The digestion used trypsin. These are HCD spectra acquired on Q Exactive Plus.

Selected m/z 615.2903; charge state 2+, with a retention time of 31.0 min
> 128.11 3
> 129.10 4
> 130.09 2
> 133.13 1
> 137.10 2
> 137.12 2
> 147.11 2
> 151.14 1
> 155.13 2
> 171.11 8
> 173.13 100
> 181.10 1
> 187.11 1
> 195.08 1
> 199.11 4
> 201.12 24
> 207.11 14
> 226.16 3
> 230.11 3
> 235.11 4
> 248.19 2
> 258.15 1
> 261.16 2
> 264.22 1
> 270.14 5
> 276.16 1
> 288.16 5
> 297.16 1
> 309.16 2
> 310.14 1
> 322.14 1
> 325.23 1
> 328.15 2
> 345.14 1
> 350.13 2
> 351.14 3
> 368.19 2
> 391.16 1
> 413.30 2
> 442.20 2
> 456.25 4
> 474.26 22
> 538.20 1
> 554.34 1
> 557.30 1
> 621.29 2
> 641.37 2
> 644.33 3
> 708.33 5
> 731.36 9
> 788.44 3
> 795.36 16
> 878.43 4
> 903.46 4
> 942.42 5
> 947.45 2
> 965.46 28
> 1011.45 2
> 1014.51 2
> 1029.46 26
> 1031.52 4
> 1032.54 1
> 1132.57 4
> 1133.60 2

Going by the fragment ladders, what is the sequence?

The precursor at m/z 615.2903, charge 2+, has a neutral mass of 1228.566 Da.

y-ion ladder, read starting at the C-terminus, from H2O plus a proton (19.018):
y1 147.11: +128.09 = K
y2 276.16: +129.05 = E
y4 474.26: +198.10 = possibly P + T
y5 621.29: +147.03 = M(+15.99)
y6 708.33: +87.04 = S
y7 795.36: +87.03 = S
y8 942.42: +147.06 = F
y9 1029.46: +87.04 = S
From the final y ion to the full peptide (MH+): 200.11 = possibly L/I + S, or T + V

The b ions, taken from the N-terminus, build up from a proton (1.007):
b2 201.12: +200.11 = possibly L/I + S, or T + V
b3 288.16: +87.04 = S

What the steps support is (200.11 Da)SFSSM[Oxidation](198.10 Da)EK; they leave the rest open.

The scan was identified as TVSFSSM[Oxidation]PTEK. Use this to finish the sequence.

TV accounts for the 200.11 gap (calc. 200.116).
PT accounts for the 198.10 gap (calc. 198.100).
Its calculated mass is 1228.565 Da, and the precursor gives 1228.566.

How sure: secure
Labelled peaks:
mz,ion
129.10,y1-H2O+
130.09,y1-NH3+
147.11,y1+
171.11,internal PT-CO
173.13,a2+
181.10,internal PT-H2O
187.11,internal VS
199.11,internal PT
201.12,b2+
207.11,internal SF-CO
235.11,internal SF
258.15,y2-H2O+
270.14,b3-H2O+
276.16,y2+
288.16,b3+
310.14,internal PTE-H2O
322.14,internal SFS
328.15,internal PTE
456.25,y4-H2O+
474.26,y4+
557.30,y5-CH4SO+
621.29,y5+
644.33,y6-CH4SO+
708.33,y6+
731.36,y7-CH4SO+
795.36,y7+
878.43,y8-CH4SO+
942.42,y8+
965.46,y9-CH4SO+
1011.45,y9-H2O+
1029.46,y9+